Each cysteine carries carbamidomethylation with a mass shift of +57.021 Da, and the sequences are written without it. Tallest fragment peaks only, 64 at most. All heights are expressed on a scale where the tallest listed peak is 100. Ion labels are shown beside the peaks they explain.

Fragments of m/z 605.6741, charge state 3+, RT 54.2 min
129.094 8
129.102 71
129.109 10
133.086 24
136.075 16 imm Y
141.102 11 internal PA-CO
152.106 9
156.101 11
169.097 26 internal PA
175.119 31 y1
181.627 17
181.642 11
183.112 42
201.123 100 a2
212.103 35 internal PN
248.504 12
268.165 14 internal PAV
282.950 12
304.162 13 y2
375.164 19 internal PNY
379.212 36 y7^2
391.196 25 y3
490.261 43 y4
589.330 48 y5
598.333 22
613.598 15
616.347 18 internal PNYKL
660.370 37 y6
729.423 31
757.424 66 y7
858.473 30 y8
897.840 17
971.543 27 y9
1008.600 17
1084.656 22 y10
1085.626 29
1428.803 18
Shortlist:
* EVPNYKLITPAVVSER	very strong, 99%
Elemental formula: C82H135N21O25 | Calculated monoisotopic mass: 1813.9938 Da | Error: +3.7 ppm | Intensity explained: 62% | Bonds covered: 10 of 15 | Protein match: Small ribosomal subunit protein eS25 (Rps25, P62852) | Location: 61-76 | Neutral mass: 1814.000 Da | Residues the ladder does not order: E1-K6

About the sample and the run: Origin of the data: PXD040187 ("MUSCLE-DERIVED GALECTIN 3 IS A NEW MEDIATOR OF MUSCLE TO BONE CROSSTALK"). Sample: Mus musculus. The sample was digested using trypsin. Instrument for these spectra: Q Exactive.